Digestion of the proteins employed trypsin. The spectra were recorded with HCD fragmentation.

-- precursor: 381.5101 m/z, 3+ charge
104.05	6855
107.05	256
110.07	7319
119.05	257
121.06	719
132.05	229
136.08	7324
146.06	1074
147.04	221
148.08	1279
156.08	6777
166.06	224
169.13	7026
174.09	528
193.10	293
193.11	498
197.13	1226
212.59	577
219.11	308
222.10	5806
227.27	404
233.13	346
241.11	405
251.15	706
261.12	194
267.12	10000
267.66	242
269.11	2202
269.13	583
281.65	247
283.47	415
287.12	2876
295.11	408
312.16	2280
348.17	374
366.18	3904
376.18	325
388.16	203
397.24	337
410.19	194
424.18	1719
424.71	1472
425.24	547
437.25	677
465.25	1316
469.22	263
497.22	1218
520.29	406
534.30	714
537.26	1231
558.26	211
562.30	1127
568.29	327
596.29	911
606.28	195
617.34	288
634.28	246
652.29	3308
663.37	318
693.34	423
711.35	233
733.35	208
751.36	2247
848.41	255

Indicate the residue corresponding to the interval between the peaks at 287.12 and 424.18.
That is a gap of 137.06, so it matches histidine (H) (residue mass 137.06).

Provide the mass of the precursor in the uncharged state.
1141.508 Da, found by subtracting 1.00728 from the m/z and multiplying the difference by 3.

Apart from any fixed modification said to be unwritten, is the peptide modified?
None to report.

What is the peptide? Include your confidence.
MYPVDLHMH
Probability correct: 99%

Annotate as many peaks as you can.
104.05: imm M
110.07: imm H
136.08: imm Y
156.08: y(1)
169.13: PV-CO internal
197.13: PV internal
212.59: y(3)++
233.13: YP-CO internal
251.15: LH internal
261.12: YP internal
267.12: a(2)
269.11: y(2)-H2O
269.13: y(4)++
283.47: y(7)+++
287.12: y(2)
295.11: b(2)
312.16: PVD internal
366.18: DLH internal
376.18: y(6)++
424.18: y(3)
424.71: y(7)++
425.24: PVDL internal
465.25: VDLH internal
497.22: DLHM internal
537.26: y(4)
562.30: PVDLH internal
634.28: y(5)-H2O
652.29: y(5)
693.34: PVDLHM internal
733.35: y(6)-H2O
751.36: y(6)
848.41: y(7)